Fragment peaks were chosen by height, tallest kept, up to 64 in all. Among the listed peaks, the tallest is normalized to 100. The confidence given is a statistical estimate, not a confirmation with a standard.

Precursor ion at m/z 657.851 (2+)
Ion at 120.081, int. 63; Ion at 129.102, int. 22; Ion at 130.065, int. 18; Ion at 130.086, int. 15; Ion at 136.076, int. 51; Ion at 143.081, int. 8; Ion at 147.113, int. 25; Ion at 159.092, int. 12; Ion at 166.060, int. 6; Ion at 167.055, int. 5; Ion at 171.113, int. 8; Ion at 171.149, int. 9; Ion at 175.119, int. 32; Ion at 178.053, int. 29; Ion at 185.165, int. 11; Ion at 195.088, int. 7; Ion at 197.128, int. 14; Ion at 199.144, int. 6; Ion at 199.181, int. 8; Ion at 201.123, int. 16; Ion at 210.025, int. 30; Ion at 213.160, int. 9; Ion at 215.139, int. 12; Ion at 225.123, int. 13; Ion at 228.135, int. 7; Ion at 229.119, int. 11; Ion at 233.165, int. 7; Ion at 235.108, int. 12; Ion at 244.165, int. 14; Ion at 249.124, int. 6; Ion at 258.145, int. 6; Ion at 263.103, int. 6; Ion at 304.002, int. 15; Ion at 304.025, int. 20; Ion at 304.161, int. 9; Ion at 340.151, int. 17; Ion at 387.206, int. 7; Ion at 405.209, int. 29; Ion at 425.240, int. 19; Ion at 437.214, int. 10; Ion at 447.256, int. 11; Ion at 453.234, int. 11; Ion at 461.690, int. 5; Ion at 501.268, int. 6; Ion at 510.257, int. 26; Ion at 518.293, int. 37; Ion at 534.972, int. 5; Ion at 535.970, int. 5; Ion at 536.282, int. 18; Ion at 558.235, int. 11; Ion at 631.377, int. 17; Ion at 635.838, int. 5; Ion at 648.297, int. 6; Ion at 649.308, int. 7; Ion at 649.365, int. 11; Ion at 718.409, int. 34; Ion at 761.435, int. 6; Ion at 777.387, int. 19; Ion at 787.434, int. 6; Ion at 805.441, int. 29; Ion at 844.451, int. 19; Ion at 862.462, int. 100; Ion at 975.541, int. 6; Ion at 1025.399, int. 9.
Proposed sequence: [-17.0265]-QLDLGSSILTER (prob. 0.99)
Modifications: cyclisation to pyroglutamate on the N-terminus
Elemental formula: C56H95N15O21
Theoretical neutral mass: 1313.6827 Da
Intensity explained: 42%
Bond coverage: 10 of 11
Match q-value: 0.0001
Organism: Homo sapiens
Precursor neutral mass: 1313.687 Da
Assignments: 862.46 is y8, 518.29 is y4, 718.41 is y6, 175.12 is y1, 805.44 is y7, 405.21 is y3, 510.26 is b5, 844.45 is y8-H2O, 425.24 is a4, 340.15 is b3, 631.38 is y5, 197.13 is a2, 225.12 is b2, 453.23 is b4, 304.16 is y2, 787.43 is y7-H2O, 975.54 is y9, 258.15 is int LGS, 501.27 is y4-NH3

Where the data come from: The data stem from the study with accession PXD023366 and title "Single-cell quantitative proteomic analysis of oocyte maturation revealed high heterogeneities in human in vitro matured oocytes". Species sampled: Homo sapiens. Recorded for this sample: material: oocyte (single cell); time: germinal vesicle stage; treatment: none (immature). The digesting enzyme was trypsin. For these measurements the instrument was Q Exactive HF and fragmentation was done by HCD.